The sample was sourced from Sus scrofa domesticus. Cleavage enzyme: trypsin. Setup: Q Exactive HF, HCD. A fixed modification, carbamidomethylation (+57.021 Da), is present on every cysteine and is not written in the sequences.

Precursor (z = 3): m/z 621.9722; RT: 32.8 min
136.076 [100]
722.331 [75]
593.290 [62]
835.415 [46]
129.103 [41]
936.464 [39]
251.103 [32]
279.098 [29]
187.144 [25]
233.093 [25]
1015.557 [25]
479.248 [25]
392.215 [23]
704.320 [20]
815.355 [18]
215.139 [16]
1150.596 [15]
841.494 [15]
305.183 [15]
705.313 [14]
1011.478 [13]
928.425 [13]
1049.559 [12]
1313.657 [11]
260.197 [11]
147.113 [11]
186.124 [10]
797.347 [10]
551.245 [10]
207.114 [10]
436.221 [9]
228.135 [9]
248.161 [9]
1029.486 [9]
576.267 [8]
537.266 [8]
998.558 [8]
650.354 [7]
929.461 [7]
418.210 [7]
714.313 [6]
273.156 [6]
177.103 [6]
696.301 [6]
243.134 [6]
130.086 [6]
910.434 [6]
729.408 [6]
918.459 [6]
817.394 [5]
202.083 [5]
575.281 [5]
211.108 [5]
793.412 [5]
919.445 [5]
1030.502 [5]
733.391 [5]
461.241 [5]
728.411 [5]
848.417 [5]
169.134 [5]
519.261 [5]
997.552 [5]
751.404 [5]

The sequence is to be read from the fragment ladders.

The precursor appears at m/z 621.9722 with charge 3+; its neutral mass is 1862.895 Da.

Take water plus a proton (19.018) as the start and read the y series from the C-terminus:
y1 147.113: +128.095 = K
y2 248.161: +101.048 = T
y3 305.183: +57.022 = G
y4 392.215: +87.032 = S
y5 479.248: +87.033 = S
y6 593.290: +114.042 = N
y7 722.331: +129.041 = E
y8 835.415: +113.084 = L/I
y9 936.464: +101.049 = T
y10 1049.559: +113.095 = L/I
y11 1150.596: +101.037 = T
y12 1313.657: +163.061 = Y
Difference between MH+ and the last y ion: 550.25 = a gap that this step does not resolve

b-ion series, N-terminus onward, starting at 1.007 (a proton):
b2 279.098: +278.091 = maybe D + Y, or F + M, or M + M(+15.99); order not shown
b 551.245: +272.147 = a gap that this step does not resolve
b 714.313: +163.068 = Y
b 815.355: +101.042 = T
b 1029.486: +214.131 = maybe L/I + T; order not shown

Partial sequence: [278.091][272.147]YTLTLENSSGTK. I and L are not distinguished.

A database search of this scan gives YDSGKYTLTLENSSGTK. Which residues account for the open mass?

278.091 = YD (calculated 278.090)
272.147 = SGK (calculated 272.148)
Calculated mass 1862.890 Da; observed 1862.895 Da.

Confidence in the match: almost certain, 99%
Labelled peaks: [(147.113, "y1 +K"), (248.161, "y2 +T"), (305.183, "y3 +G"), (392.215, "y4 +S"), (479.248, "y5 +S"), (593.290, "y6 +N"), (722.331, "y7 +E"), (835.415, "y8 +L"), (418.210, "y8++"), (936.464, "y9 +T"), (1049.559, "y10 +L"), (1150.596, "y11 +T"), (1313.657, "y12 +Y"), (793.412, "y15++ +SGK"), (279.098, "b2 +YD"), (551.245, "b5 +SGK"), (714.313, "b6 +Y"), (815.355, "b7 +T"), (1029.486, "b9 +LT"), (129.103, "y1-H2O"), (130.086, "y1-NH3"), (461.241, "y5-H2O"), (575.281, "y6-H2O"), (576.267, "y6-NH3"), (704.320, "y7-H2O"), (705.313, "y7-NH3"), (918.459, "y9-H2O"), (919.445, "y9-NH3"), (696.301, "b6-H2O"), (797.347, "b7-H2O"), (910.434, "b8-H2O"), (1011.478, "b9-H2O"), (251.103, "a2"), (186.124, "internal GK"), (187.144, "internal TL-CO"), (202.083, "internal NS"), (215.139, "internal TL"), (243.134, "internal LE"), (273.156, "internal SGK"), (436.221, "internal SGKY"), (136.076, "imm(Y)")]